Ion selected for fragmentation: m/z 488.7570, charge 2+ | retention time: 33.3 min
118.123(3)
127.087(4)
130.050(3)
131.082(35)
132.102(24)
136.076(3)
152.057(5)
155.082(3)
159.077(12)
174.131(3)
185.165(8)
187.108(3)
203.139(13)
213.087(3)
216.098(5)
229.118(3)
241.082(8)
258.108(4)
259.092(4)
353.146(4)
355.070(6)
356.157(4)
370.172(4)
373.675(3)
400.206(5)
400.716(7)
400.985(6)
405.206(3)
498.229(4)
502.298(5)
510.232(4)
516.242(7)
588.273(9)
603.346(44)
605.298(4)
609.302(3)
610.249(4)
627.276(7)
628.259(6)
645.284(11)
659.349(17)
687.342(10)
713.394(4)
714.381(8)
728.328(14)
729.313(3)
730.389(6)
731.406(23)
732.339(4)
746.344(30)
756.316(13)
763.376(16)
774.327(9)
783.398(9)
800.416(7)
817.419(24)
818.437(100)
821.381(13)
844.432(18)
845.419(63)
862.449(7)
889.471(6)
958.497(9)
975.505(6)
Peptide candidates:
#1 SASQTRDVL | 99%
Modifications: none
Monoisotopic mass: 975.4985 Da
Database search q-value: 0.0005
Protein's organism: Homo sapiens
Order not fixed by the main ion series: R6-D7
Identified fragments: y7 at 818.437, b8 at 845.419, y5 at 603.346, a2 at 131.082, b7 at 746.344, y1 at 132.102, a8 at 817.419, y6 at 731.406, b7-H2O at 728.328, b2 at 159.077, y6-NH3 at 714.381, y7-H2O++ at 400.716, y8 at 889.471, y4 at 502.298, int SQ at 216.098, b4-H2O at 356.157, y6-H2O at 713.394, b7++ at 373.675, b7-NH3 at 729.313

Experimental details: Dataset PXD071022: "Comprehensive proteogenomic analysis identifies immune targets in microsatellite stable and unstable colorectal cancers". The sample material stems from Homo sapiens. Recorded for this sample: material: primary tumor tissue (rectum); clinical group: rectum adenocarcinoma; extract: HLA class I peptides (W6/32 immunoprecipitation). No protease step here; the peptides were measured undigested. MS used: Orbitrap Ascend.